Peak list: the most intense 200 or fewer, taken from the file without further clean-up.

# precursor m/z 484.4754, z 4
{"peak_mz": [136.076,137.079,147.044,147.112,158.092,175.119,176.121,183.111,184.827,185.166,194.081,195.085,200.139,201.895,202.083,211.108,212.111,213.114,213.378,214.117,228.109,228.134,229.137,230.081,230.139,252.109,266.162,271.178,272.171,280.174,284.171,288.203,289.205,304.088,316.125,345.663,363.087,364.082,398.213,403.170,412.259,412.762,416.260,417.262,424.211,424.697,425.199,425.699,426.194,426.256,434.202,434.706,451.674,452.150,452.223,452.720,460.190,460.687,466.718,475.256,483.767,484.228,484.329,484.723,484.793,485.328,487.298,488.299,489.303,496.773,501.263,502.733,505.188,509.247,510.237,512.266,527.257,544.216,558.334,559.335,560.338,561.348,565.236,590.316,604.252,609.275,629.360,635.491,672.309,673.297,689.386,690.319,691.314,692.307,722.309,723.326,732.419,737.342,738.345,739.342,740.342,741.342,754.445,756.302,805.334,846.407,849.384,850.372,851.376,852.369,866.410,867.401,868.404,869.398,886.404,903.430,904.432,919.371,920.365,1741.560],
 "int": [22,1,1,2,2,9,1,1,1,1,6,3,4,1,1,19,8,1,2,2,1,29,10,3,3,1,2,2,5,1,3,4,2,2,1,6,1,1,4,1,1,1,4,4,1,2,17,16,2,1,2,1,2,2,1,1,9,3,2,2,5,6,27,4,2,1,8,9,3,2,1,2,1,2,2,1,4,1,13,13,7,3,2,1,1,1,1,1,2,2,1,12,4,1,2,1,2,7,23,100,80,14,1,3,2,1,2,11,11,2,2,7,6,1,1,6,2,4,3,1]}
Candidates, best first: {"YM[Oxidation]GHVSNNIGGVYENHK": "99%"}
Modifications: oxidation on M2; Theoretical neutral mass: 1933.8741 Da; Precursor error: -0.8 ppm; Matched intensity: 21%; Bond coverage: 12 of 16; Neutral mass: 1933.872 Da
Assignments: y1 at 147.11 | y2 at 284.17 | y3 at 398.21 | y4 at 527.26 | y5 at 690.32 | y5++ at 345.66 | y7 at 846.41 | y8 at 903.43 | y8++ at 452.22 | y16++ at 886.40 | b4 at 505.19 | b5 at 604.25 | b7 at 805.33 | b7++ at 403.17 | b8 at 919.37 | b8++ at 460.19 | y2-H2O at 266.16 | y4-H2O at 509.25 | y5-H2O at 672.31 | y5-NH3 at 673.30 | b8-NH3++ at 451.67 | b11-NH3++ at 565.24 | int GGV at 214.12 | int IGG at 228.13 | int SNN at 316.13 | int YENH at 544.22 | immonium Y at 136.08 | immonium Y 13C at 137.08 | int IGG 13C at 229.14 | int IGG 13C2 at 230.14 | b8++ 13C at 460.69 | y8 13C at 904.43

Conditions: The biological source of the sample is Maribacter sp. MAR_2009_72. Sample conditions: strain: MAR_2009_72 (DSM 29384); material: cells; medium: HaHa_100V with 0.3 g/L casamino acids; treatment: galactose; dose: 2 g/L; time: harvest at OD600 0.25. Proteins were subjected to digestion with trypsin. Spectra were acquired by HCD fragmentation; the instrument was Q Exactive HF.